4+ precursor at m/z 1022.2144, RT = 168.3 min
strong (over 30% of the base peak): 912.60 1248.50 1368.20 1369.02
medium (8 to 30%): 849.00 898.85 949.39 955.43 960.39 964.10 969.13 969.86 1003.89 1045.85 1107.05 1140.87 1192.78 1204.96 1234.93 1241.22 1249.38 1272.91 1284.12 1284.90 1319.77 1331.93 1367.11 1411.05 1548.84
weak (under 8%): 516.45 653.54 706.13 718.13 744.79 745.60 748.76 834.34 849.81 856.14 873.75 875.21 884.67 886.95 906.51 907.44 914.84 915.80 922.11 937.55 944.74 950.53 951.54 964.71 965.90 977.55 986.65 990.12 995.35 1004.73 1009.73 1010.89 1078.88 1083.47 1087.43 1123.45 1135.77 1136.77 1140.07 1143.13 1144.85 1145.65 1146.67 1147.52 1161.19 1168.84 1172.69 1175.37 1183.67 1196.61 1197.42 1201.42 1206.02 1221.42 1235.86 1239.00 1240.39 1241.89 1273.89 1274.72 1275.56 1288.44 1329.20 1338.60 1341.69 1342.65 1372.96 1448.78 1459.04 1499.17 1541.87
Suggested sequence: DSFN[+0.9840]VVDHYTYSIC[+57.0215]GDGDLMEGISSEAASLAGHLQLGR - unlikely, 30%; alternatively DSFNVVDHYTYSIC[+57.0215]GDGDLMEGISSEAASLAGHLQ[+0.9840]LGR - unlikely, 20%; alternatively DSFNVVDHYTYSIC[+57.0215]GDGDLMEGISSEAASLAGHLQLGR picked at isotope +1 - unlikely, 15%
Precursor neutral mass: 4084.828 Da
Interpreted peaks (top candidate): {"1272.91": "y25++", "969.86": "y28+++", "1192.78": "y24++", "898.85": "y18++", "1003.89": "y29+++", "964.10": "y19++", "955.43": "y19-NH3++ or y19-H2O++", "1107.05": "y22++", "849.00": "y25+++", "1329.20": "y26++"}

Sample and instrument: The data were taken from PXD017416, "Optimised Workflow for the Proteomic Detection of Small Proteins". Species sampled: Bacillus subtilis subsp. subtilis str. 168. Conditions of this sample: strain: 168 trp+; material: cells; extract: trypsin digest; method: LTQ Orbitrap Elite, CID. Proteins were digested with trypsin. Fragmentation method: CID. Low-resolution MS/MS; allow 0.5 m/z on fragment masses.